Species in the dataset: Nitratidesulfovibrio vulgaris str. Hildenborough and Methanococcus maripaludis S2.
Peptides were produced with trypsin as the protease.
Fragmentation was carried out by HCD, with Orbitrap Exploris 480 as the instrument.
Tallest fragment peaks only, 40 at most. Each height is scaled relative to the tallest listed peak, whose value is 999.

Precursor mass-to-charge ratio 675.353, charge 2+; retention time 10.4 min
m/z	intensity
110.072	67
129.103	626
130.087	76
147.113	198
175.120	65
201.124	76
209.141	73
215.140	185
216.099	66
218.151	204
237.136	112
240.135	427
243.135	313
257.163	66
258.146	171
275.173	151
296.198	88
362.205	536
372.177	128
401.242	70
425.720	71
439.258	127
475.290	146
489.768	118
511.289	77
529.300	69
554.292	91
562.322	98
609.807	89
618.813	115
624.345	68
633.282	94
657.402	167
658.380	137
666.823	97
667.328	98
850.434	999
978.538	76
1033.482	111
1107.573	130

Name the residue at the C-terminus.
Lysine, symbol K.

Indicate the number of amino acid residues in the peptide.
12 residues in total.

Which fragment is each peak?
- y8+, 850.434
- y1-H2O+, 129.103
- internal EK-H2O, 240.135
- b2+, 243.135
- y2+, 218.151
- y1+, 147.113
- a2+, 215.140
- internal EK, 258.146
- y10+, 1107.573
- b3+, 372.177
- y9++, 489.768
- y11++, 618.813
- b9+, 1033.482
- y10++, 554.292
- y11-H2O++, 609.807
- y1-NH3+, 130.087
- y9+, 978.538
- y2-NH3+, 201.124
- y8++, 425.720
- y6+, 624.345

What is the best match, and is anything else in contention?
IEEKPEGSYVAK
Confidence: 99%

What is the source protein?
Phosphoribosyl-ATP pyrophosphatase (hisE, P62348, Methanococcus maripaludis), residues 15 to 26.

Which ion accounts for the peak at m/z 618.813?
m/z 618.813 is due to y11++, that is, the last 11 residues (EEKPEGSYVAK), charge 2+.